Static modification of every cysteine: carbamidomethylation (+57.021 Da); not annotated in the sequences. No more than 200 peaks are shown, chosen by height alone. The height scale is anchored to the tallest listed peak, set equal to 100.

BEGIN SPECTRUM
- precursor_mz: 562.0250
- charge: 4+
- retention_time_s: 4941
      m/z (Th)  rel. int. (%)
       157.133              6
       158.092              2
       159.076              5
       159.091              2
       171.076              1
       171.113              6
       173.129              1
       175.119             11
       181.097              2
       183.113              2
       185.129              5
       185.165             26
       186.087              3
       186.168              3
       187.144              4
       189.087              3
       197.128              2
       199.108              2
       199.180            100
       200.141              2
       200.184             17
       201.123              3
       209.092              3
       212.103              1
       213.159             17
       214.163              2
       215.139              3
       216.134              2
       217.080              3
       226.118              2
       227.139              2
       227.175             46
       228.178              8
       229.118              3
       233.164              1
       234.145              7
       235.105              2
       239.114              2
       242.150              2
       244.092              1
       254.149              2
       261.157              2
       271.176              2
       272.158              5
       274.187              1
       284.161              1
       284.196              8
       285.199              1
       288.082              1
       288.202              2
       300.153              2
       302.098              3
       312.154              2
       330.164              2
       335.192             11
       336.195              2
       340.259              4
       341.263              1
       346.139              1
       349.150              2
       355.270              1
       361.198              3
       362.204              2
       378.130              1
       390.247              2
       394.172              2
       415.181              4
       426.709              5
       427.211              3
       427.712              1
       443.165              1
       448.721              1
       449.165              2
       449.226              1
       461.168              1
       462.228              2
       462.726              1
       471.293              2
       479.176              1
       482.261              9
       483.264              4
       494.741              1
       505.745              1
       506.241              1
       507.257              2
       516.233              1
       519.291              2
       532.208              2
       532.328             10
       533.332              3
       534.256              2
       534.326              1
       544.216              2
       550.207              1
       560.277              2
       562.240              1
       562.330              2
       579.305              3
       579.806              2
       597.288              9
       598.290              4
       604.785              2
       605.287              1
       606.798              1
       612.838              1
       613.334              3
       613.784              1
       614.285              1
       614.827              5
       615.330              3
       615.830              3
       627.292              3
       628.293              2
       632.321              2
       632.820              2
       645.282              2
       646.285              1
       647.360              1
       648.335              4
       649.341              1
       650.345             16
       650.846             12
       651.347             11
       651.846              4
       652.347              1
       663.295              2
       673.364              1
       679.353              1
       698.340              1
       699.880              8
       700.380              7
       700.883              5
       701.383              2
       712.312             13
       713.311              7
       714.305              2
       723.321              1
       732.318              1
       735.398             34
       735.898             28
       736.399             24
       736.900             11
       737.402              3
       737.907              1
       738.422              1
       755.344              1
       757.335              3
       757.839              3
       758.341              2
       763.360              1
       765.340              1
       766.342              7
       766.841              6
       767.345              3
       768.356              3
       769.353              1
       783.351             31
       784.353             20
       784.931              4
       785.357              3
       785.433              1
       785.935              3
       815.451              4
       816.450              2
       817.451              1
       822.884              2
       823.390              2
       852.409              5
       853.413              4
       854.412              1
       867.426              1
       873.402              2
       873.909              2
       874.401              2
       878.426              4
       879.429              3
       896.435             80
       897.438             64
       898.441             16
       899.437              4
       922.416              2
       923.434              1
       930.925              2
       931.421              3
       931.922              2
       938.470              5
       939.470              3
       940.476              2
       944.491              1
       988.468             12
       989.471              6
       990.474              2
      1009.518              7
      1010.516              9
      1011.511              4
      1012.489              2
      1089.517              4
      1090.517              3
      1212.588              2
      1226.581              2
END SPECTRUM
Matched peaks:
m/z 175.119: y(1)
m/z 390.247: y(3)
m/z 519.291: y(4)
m/z 648.335: y(5)
m/z 763.360: y(6)
m/z 988.468: y(8)
m/z 494.741: y(8)++
m/z 330.164: y(8)+++
m/z 1089.517: y(9)
m/z 1226.581: y(10)
m/z 613.784: y(10)++
m/z 766.342: y(13)++
m/z 822.884: y(14)++
m/z 873.402: y(15)++
m/z 930.925: y(16)++
m/z 159.076: b(2)
m/z 272.158: b(3)
m/z 158.092: y(1)-NH3
m/z 604.785: y(10)-H2O++
m/z 714.305: y(12)-NH3++
m/z 757.335: y(13)-H2O++
m/z 922.416: y(16)-NH3++
m/z 254.149: b(3)-H2O
m/z 482.261: b(5)-H2O
m/z 483.264: b(5)-H2O iso1
m/z 605.287: y(10)-H2O++ iso1
m/z 614.285: y(10)++ iso1
m/z 649.341: y(5) iso1
m/z 757.839: y(13)-H2O++ iso1
m/z 758.341: y(13)-H2O++ iso2
m/z 766.841: y(13)++ iso1
m/z 767.345: y(13)++ iso2
m/z 823.390: y(14)++ iso1
m/z 873.909: y(15)++ iso1
m/z 931.421: y(16)++ iso1
m/z 931.922: y(16)++ iso2
m/z 989.471: y(8) iso1
m/z 990.474: y(8) iso2
m/z 1090.517: y(9) iso1
Potential peptides:
1. TGLIDTISSMHTPQDEESKR [90%]
Formula: C92H153N27O36S; Error: +0.7 ppm; Intensity explained: 12%; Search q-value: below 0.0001; Measured neutral mass: 2244.071 Da; Residues whose order the peaks leave open: T1-G2, S8-M10, P13-Q14, S18-K19

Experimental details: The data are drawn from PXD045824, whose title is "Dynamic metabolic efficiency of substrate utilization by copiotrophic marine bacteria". Organisms in this study: Alteromonas macleodii and Ruegeria pomeroyi DSS-3. Recorded for this sample: strain: DSS-3; material: cells; medium: glucose + acetate. The digest was prepared with trypsin. Instrument of acquisition: Orbitrap Fusion.